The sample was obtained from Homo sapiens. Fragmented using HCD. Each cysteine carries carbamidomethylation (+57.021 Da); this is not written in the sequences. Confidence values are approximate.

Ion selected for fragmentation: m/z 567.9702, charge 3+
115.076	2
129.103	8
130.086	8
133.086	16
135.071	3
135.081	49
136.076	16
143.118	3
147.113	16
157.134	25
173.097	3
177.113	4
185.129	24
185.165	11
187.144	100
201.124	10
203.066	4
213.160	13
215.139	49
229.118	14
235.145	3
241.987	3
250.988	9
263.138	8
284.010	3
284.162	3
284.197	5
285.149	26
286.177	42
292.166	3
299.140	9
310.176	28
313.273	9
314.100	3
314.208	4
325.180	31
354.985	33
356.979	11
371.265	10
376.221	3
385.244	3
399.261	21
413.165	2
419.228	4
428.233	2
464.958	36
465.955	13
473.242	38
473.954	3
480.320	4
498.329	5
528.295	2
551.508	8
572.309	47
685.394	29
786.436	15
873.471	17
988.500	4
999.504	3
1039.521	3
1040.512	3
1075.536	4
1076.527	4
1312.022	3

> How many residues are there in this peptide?
Number of residues: 15.

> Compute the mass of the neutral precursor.
First m/z − 1.00728, then × 3: 1700.889 Da.

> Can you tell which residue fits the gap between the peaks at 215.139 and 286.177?
The distance between the peaks is 71.038, which fits the residue mass of alanine (A), 71.037.

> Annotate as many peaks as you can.
129.103 y1-H2O+, 130.086 y1-NH3+, 136.076 Y immonium, 147.113 y1+, 157.134 internal-LA-CO, 185.129 internal-LA, 185.165 internal-IV-CO, 187.144 a2+, 201.124 internal-VE-CO, 203.066 internal-SD, 213.160 internal-IV, 215.139 b2+, 229.118 internal-VE, 235.145 internal-VY-CO, 263.138 internal-VY, 284.197 internal-AIV, 286.177 b3+, 292.166 y2-H2O+, 310.176 y2+, 314.208 internal-TIV, 371.265 a4+, 376.221 internal-IVY, 399.261 b4+, 428.233 y7-H2O++, 473.242 y3+, 480.320 b5-H2O+, 498.329 b5+, 572.309 y4+, 685.394 y5+, 786.436 y6+, 873.471 y7+, 988.500 y8+, 999.504 b10-H2O+, 1075.536 y9+

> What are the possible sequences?
TLAIVESDSTIVYYK (99%)

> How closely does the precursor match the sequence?
With a calculated m/z of 567.9697, the error comes to +0.9 ppm.

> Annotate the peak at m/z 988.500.
The signal at m/z 988.500 is annotated y8+: the last 8 residues (DSTIVYYK), charge 1+.

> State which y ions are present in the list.
y1, y2, y3, y4, y5, y6, y7, y8 and y9.